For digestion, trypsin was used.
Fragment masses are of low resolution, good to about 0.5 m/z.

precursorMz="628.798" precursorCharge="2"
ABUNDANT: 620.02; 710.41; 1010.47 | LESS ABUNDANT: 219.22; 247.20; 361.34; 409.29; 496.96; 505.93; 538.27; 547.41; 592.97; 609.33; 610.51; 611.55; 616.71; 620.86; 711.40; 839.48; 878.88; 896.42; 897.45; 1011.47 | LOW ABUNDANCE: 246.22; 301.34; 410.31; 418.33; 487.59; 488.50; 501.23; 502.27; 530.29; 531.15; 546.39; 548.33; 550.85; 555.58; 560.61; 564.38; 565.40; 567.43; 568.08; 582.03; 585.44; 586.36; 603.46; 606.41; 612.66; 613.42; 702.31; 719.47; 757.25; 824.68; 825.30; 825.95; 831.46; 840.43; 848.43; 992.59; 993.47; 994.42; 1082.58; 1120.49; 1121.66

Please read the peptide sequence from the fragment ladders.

The precursor is at m/z 628.798, its charge is 2+, and its neutral mass is 1255.581 Da.

Here is the y series, read from the C-terminus and starting from water plus a proton (19.018):
y2 246.22: +227.20 = a gap consistent with A + R, or K/Q + V, or L/I + N
y3 409.29: +163.07 = Y
y4 538.27: +128.98 = E
y5 609.33: +71.06 = A
y6 710.41: +101.08 = T
y7 839.48: +129.07 = E
y8 896.42: +56.94 = G
y9 1010.47: +114.05 = N
Delta (MH+ - last y): 246.12 = a gap consistent with D + M, or F + V, or M(+15.99) + V

In the b series, reading runs from the N-terminus and begins at a proton (1.007):
b2 247.20: +246.19 = a gap consistent with D + M, or F + V, or M(+15.99) + V
b3 361.34: +114.14 = N
b4 418.33: +56.99 = G
b5 547.41: +129.08 = E
b7 719.47: +172.06 = a gap consistent with A + T, or D + G
b8 848.43: +128.96 = E
b(n) 1082.58: +234.15 = an unread stretch
Delta mass, final b ion to full peptide (MH+ minus water): 156.00 = R

Between the cleavages of b 1082.58 and y 246.22, by the precursor mass: 71.20 = A

Sequence with mass gaps: (246.19 Da)NGETAEYAR.

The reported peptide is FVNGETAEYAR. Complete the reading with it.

The gap of 246.19 is FV, calculated 246.137.
Whole peptide: calculated 1255.583 Da, measured 1255.581.

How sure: 0.99
Matched peaks: a2 = 219.22, y2 = 246.22, b2 = 247.20, b3 = 361.34, y3 = 409.29, y3 isotope = 410.31, b4 = 418.33, y9-H2O++ = 496.96, y9++ = 505.93, b5-NH3 = 530.29, y4 = 538.27, b5 = 547.41, b5 isotope = 548.33, y5 = 609.33, parent-H2O++ = 620.02, b7-NH3 = 702.31, y6 = 710.41, y6 isotope = 711.40, b7 = 719.47, b8-NH3 = 831.46, y7 = 839.48, b8 = 848.43, y8 = 896.42, y8 isotope = 897.45, y9-H2O = 992.59, y9 = 1010.47, b10 = 1082.58